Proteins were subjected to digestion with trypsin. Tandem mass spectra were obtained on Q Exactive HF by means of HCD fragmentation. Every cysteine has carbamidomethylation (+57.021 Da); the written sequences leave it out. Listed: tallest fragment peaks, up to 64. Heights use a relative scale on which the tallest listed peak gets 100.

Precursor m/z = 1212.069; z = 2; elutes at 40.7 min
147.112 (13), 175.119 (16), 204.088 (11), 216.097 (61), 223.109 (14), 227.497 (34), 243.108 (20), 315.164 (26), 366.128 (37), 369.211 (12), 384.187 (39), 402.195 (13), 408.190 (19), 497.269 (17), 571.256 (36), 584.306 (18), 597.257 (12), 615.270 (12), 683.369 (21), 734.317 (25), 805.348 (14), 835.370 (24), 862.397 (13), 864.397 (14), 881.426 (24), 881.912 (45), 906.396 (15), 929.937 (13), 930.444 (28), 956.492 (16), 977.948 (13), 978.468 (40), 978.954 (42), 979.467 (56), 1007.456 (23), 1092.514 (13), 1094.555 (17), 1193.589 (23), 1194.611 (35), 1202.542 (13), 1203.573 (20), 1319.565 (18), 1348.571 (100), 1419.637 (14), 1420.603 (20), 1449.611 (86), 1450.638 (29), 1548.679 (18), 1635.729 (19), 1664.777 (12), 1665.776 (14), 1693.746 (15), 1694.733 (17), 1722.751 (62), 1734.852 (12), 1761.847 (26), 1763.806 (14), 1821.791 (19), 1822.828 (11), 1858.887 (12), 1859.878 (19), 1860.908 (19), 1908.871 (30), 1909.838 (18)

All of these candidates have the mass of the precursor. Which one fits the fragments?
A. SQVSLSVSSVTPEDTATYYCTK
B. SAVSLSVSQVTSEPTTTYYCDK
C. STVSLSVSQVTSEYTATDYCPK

Chosen: A (SQVSLSVSSVTPEDTATYYCTK). In terms of matched b and y ions, the counts are 17 for A, 1 for B and 1 for C.

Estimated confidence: 0.99
Labelled peaks: 1348.57 [y11], 1449.61 [y12], 1722.75 [y15], 216.10 [b2], 384.19 [b4-H2O], 571.26 [y4], 1908.87 [y17], 315.16 [b3], 734.32 [y5], 835.37 [y6], 1007.46 [y8], 683.37 [b7-H2O], 1203.57 [prec-NH3^2+], 408.19 [y3], 1635.73 [y14], 1821.79 [y16], 1548.68 [y13], 584.31 [b6-H2O], 497.27 [b5-H2O], 956.49 [b10-H2O], 906.40 [y7], 402.20 [b4], 147.11 [y1]